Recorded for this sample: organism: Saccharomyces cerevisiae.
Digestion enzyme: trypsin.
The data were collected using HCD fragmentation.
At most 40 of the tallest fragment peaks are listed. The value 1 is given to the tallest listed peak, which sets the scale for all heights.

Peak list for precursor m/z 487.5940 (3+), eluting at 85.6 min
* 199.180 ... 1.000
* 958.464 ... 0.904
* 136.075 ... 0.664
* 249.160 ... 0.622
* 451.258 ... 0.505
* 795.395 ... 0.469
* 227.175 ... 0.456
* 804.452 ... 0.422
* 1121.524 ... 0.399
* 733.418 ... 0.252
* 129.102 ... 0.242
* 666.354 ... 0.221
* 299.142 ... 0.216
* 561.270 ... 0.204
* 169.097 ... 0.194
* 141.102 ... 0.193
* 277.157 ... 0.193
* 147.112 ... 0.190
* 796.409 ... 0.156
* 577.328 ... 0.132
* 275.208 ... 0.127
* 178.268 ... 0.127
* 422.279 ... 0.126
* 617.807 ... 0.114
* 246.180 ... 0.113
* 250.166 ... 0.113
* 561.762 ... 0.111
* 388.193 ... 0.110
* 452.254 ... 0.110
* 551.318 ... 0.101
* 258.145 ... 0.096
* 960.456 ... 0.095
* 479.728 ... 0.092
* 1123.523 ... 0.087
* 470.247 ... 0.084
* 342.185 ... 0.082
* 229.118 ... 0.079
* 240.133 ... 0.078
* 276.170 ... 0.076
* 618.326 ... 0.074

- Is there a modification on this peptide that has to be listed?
  Modifications to report: none.

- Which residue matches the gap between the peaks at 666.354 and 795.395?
  The residue mass of glutamate (E) is 129.043, which matches the gap of 129.041.

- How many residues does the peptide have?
  Peptide length = 11 residues.

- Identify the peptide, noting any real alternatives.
  LLLYYEDEFKK
Posterior probability: 0.99
Alternatives: none

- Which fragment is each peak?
  * 129.102 = y1-H2O
* 136.075 = immonium Y
* 147.112 = y1
* 199.180 = a2
* 227.175 = b2
* 249.160 = internal LY-CO
* 275.208 = y2
* 276.170 = y4++
* 277.157 = internal LY
* 422.279 = y3
* 479.728 = y7++
* 551.318 = y4
* 561.270 = y8++
* 617.807 = y9++
* 666.354 = y5
* 795.395 = y6
* 958.464 = y7
* 1121.524 = y8